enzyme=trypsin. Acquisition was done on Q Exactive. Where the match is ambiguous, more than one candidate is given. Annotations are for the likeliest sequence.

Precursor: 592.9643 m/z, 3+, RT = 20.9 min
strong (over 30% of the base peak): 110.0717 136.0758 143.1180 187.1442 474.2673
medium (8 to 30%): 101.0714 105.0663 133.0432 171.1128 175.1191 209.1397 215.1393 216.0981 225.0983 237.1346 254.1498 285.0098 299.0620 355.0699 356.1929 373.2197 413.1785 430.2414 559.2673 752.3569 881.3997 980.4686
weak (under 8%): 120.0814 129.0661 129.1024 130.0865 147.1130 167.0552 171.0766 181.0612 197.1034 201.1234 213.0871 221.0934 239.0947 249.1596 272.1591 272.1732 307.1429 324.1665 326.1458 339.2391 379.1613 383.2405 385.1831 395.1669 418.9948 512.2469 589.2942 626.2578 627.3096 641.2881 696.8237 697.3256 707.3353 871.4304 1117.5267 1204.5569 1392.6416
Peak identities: immonium H (110.07); immonium Y (136.08); a2 (143.12); b2 (171.11); y1 (175.12); int. IT-CO (187.14); int. SH-CO (197.10); int. IS (201.12); int. HV-CO (209.14); int. IT (215.14); int. SH (225.10); int. HV (237.13); b3-H2O (254.15); b3 (272.16); int. SHV (324.17); int. TSH (326.15); y3-NH3 (356.19); y3 (373.22); int. STSH (413.18); y4 (474.27); y9 2+ (559.27); y5 (589.29); y12 2+ (696.82); y12 2+ M+1 (697.33); y6 (752.36); y7 (881.40); y8 (980.47); y9 (1117.53); y10 (1204.56); y12 (1392.64)
Peptide: GITISTSHVEYDTPTR
Estimated confidence: very high
Mods: none | Calculated mass: 1775.8690 Da | Bonds covered: 12 of 15 | Precursor neutral mass: 1775.871 Da